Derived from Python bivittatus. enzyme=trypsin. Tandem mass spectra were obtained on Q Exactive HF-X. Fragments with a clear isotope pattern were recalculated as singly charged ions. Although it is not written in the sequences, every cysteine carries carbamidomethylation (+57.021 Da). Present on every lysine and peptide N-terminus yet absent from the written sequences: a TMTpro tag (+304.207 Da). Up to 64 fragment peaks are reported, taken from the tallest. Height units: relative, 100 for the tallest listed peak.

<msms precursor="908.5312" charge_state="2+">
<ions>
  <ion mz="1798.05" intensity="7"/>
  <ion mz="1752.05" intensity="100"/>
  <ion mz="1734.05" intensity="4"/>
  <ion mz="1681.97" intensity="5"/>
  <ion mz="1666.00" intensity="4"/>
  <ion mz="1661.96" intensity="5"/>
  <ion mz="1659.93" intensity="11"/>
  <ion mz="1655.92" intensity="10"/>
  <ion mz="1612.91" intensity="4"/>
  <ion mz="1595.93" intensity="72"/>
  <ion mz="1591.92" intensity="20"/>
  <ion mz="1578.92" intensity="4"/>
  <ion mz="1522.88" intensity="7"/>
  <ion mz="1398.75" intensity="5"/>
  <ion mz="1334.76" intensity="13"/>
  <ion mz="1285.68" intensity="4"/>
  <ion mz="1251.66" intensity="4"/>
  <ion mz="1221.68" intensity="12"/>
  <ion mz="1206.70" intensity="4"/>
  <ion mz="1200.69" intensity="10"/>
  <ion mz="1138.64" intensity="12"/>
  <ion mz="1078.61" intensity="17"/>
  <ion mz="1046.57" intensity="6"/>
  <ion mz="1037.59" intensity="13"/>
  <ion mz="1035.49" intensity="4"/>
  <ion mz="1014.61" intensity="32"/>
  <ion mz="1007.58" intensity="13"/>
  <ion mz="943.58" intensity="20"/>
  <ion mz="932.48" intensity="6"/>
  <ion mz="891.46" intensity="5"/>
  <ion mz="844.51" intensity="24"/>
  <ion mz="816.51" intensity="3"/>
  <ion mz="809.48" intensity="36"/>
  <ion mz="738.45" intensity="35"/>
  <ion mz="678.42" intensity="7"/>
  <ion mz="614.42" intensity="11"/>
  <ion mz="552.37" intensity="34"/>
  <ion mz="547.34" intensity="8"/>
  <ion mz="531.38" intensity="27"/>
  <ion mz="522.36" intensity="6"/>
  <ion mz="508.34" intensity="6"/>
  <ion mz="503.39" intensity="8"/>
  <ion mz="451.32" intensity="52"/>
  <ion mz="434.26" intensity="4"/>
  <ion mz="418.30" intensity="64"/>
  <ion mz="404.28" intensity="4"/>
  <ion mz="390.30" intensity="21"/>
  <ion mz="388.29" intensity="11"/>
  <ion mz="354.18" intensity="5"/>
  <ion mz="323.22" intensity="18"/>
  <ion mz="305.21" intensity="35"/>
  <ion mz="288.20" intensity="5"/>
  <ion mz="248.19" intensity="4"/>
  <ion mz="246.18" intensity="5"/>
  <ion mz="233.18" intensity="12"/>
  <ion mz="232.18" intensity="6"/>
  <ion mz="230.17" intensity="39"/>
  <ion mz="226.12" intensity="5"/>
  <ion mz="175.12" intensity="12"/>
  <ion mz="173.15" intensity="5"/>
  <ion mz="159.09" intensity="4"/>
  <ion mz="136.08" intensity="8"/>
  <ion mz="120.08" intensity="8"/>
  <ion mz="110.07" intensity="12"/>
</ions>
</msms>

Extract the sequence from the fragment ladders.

Precursor: m/z 908.5312; charge: 2+; neutral mass: 1815.048 Da.

Reading from the C-terminal end, the y series starts at water plus a proton (19.018):
y1 451.32: +432.30 = K(+304.21)
y2 552.37: +101.05 = T
y3 738.45: +186.08 = W
y4 809.48: +71.03 = A
y6 1037.59: +228.11 = perhaps D + L/I, or E + V, or M + P (order unknown)
y7 1138.64: +101.05 = T
y8 1285.68: +147.04 = M(+15.99)
y9 1398.75: +113.07 = L/I
End of the y ladder to MH+: 417.31 = L/I with the terminal +304.21

b ladder, starting at 1.007 for a proton, read from the N-terminus:
b1 418.30: +417.29 = L/I with the terminal +304.21
b2 531.38: +113.08 = L/I
b3 678.42: +147.04 = M(+15.99)
b? 1007.58: +329.16 = a gap, left open
b? 1078.61: +71.03 = A
From the last b ion to the whole peptide (MH+, less water): 719.43 = a gap, left open

What the steps support is LLM(ox)T[gap 228.11]AWTK; they leave the rest open. I and L are not distinguished.

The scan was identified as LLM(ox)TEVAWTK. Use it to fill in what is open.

EV weighs 228.111, for the gap of 228.11.
Its calculated mass is 1815.046 Da, and the precursor gives 1815.048.

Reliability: 0.99
Ion assignments: y(1)+ +K at 451.32, y(2)+ +T at 552.37, y(3)+ +W at 738.45, y(4)+ +A at 809.48, y(6)+ +EV at 1037.59, y(7)+ +T at 1138.64, y(8)+ +M(ox) at 1285.68, y(9)+ +L at 1398.75, b(1)+ +L at 418.30, b(2)+ +L at 531.38, b(3)+ +M(ox) at 678.42, b(6)+ +TEV at 1007.58, b(7)+ +A at 1078.61, y(8)-CH4SO+ at 1221.68, y(9)-CH4SO+ at 1334.76, b(3)-CH4SO+ at 614.42, b(5)-CH4SO+ at 844.51, b(6)-CH4SO+ at 943.58, b(7)-CH4SO+ at 1014.61, b(8)-CH4SO+ at 1200.69, a(1)+ at 390.30, a(2)+ at 503.39, imm W at 159.09, whole tag at 305.21